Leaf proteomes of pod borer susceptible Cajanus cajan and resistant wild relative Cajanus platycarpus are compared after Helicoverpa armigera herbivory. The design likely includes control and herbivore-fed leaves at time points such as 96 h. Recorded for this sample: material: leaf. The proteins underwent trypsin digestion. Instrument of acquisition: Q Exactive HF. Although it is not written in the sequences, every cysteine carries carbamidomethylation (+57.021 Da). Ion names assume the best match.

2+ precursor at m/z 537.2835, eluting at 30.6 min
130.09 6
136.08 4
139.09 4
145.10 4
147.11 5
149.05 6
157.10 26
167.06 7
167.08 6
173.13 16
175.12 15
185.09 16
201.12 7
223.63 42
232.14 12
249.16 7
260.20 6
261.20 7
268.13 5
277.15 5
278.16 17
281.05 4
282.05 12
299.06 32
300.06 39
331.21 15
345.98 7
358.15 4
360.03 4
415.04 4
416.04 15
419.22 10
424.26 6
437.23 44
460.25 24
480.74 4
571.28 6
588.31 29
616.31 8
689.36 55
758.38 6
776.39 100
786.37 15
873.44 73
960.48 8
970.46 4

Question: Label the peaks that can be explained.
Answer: 157.10 = internal VG, 167.08 = internal SP-H2O, 173.13 = a2+, 175.12 = y1+, 185.09 = internal SP, 201.12 = b2+, 232.14 = y2+, 331.21 = y3+, 437.23 = y8++, 460.25 = y4+, 480.74 = y9++, 571.28 = y5-NH3+, 588.31 = y5+, 689.36 = y6+, 758.38 = y7-H2O+, 776.39 = y7+, 873.44 = y8+, 960.48 = y9+

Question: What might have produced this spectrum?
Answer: LSPSTQEVGR - secure

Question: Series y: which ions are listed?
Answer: y1, y2, y3, y4, y5, y6, y7, y8 and y9.